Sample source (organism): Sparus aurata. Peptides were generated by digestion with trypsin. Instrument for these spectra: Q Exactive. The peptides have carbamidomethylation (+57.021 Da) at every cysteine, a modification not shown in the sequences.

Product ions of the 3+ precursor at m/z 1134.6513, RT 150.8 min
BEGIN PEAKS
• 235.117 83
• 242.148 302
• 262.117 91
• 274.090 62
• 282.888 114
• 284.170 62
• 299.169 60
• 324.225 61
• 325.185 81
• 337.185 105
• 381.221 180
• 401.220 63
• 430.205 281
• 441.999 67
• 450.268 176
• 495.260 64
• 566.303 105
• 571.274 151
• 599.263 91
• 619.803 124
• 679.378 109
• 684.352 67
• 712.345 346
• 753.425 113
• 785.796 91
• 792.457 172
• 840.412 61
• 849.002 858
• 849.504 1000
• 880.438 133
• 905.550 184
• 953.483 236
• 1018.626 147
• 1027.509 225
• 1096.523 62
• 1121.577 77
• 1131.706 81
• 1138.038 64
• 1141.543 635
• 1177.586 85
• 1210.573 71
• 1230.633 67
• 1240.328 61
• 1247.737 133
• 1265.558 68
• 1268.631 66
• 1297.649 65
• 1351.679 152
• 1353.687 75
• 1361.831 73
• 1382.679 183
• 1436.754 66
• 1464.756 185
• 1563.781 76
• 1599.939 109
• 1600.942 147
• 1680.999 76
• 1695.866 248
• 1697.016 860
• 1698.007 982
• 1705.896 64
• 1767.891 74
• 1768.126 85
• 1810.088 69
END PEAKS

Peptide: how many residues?
The peptide has 32 residues.

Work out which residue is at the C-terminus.
Lysine, symbol K.

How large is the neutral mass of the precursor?
M = (m/z − 1.00728) × 3 = 3400.932 Da.

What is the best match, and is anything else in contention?
1. LQPPSSTELPAFNPILPPAAITQILLLANPHK: highly likely, 90%

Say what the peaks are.
b2+ at 242.15, y2+ at 284.17, int LAN at 299.17, int PIL at 324.23, int NPI at 325.19, int PPAA at 337.19, y3+ at 381.22, int PAFN at 430.21, int PPAAI at 450.27, y4+ at 495.26, y5+ at 566.30, int PPSSTE at 599.26, y6+ at 679.38, y7+ at 792.46, b8+ at 840.41, y16++ at 849.00, y16++ isotope at 849.50, y8+ at 905.55, b9+ at 953.48, y9+ at 1018.63, b11+ at 1121.58, y11+ at 1247.74, b12+ at 1268.63, b13+ at 1382.68, y15+ at 1599.94, y15+ isotope at 1600.94, y16+ at 1697.02, y16+ isotope at 1698.01, b16+ at 1705.90, y17+ at 1810.09

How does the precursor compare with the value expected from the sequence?
m/z (calc) = 1134.6447; error = +5.8 ppm.